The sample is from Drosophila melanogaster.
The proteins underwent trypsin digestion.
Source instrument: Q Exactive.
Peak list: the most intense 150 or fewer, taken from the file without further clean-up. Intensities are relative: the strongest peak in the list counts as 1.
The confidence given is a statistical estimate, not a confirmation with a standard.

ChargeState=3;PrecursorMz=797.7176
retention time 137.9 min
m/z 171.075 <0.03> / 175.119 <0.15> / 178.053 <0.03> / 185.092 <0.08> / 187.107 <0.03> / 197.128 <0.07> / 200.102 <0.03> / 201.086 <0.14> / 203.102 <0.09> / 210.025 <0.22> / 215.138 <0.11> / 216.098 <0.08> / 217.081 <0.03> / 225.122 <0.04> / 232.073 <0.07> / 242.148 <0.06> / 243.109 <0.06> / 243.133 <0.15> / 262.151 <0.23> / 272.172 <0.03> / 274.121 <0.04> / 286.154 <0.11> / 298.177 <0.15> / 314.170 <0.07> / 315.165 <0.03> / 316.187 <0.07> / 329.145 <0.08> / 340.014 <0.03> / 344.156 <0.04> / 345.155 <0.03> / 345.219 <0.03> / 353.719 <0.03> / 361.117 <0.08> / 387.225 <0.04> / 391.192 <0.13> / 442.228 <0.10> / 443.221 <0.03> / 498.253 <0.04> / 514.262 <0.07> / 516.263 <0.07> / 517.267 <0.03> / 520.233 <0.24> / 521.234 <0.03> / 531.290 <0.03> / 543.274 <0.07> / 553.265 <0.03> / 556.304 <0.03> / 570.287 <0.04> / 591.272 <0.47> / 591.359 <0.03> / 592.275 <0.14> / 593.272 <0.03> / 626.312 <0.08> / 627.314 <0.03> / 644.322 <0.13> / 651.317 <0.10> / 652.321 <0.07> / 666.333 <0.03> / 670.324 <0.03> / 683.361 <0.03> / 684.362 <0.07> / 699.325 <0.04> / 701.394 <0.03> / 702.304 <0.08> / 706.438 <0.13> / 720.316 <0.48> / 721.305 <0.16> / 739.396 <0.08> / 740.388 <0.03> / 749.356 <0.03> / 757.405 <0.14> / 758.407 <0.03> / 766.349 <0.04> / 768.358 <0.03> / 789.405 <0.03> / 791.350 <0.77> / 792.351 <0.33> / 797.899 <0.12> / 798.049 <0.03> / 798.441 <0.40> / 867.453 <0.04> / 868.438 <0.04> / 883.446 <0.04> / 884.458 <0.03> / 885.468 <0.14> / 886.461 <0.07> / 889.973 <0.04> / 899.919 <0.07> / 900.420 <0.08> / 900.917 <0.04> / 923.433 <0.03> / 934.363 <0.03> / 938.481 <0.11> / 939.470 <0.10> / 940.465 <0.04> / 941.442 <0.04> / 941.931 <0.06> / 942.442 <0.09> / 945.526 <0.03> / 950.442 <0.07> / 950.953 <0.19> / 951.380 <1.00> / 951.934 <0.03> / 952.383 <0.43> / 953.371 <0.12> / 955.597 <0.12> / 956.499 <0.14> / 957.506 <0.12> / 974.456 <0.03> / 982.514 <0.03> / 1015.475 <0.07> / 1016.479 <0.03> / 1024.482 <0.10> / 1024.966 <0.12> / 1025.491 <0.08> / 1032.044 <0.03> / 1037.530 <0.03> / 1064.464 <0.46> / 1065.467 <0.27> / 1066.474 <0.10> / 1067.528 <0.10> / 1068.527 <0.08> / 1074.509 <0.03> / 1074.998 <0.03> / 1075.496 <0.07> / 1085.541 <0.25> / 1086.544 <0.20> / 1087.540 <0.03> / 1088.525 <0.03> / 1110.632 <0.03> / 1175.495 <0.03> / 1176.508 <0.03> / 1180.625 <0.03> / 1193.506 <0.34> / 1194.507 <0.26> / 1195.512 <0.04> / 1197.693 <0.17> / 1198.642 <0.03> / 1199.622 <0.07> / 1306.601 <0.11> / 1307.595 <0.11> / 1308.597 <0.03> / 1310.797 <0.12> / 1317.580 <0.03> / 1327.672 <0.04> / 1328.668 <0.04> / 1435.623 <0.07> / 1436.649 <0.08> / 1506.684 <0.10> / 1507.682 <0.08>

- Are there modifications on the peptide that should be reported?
  Yes. Modification list: carbamidomethylation on C14.

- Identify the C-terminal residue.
  Arginine, symbol R.

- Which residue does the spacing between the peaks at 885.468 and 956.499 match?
  Observed 71.031, residue mass 71.037, matched to alanine (A).

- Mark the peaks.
  y1	175.12
b2-H2O	185.09
int(TL-H2O)	197.13
int(QA)	200.10
int(AE)	201.09
b2	203.10
int(TL)	215.14
int(ES)	217.08
int(EI-H2O)	225.12
int(C[+57.0215]A)	232.07
int(QL)	242.15
int(EI)	243.13
y2	262.15
int(LC[+57.0215])	274.12
b3-H2O	298.18
int(LAE)	314.17
b3	316.19
int(AEQ)	329.15
int(LC[+57.0215]A)	345.16
int(C[+57.0215]AE)	361.12
b4	387.23
y3	391.19
int(LAEQ)	442.23
b5-H2O	498.25
b5	516.26
b5 isotope	517.27
y4	520.23
y4 isotope	521.23
y5	591.27
y5 isotope	592.28
b6-H2O	626.31
b6-H2O isotope	627.31
b6	644.32
y6-H2O	702.30
y6	720.32
b7-H2O	739.40
b7-NH3	740.39
b7	757.41
b7 isotope	758.41
y7	791.35
y7 isotope	792.35
b8-H2O	867.45
b8-NH3	868.44
b8	885.47
y8-NH3	934.36
b9-H2O	938.48
b9-NH3	939.47
b9-NH3 isotope	940.47
y8	951.38
y8 isotope	952.38
b9	956.50
b9 isotope	957.51
y9	1064.46
y9 isotope	1065.47
y9 2nd isotope	1066.47
b10-H2O	1067.53
b10-H2O isotope	1068.53
b10	1085.54
b10 isotope	1086.54
b10 2nd isotope	1087.54
y10-H2O	1175.50
y10-H2O isotope	1176.51
b11-H2O	1180.63
y10	1193.51
y10 isotope	1194.51
y10 2nd isotope	1195.51
b11	1198.64
y11	1306.60
y11 isotope	1307.60
y11 2nd isotope	1308.60
b12	1327.67
b12 isotope	1328.67
y12	1435.62
y13	1506.68
y13 isotope	1507.68

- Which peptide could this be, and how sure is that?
  TTLAEQLQAEIELC[+57.0215]AEAEESR, 99%

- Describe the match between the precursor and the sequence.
  The error is +1.6 ppm, given a calculated m/z of 797.7163.

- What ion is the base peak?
  m/z 951.380 is y8: the last 8 residues (CAEAEESR), charge 1+.

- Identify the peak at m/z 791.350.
  At m/z 791.350 the ion is y7, which denotes the last 7 residues (AEAEESR), charge 1+.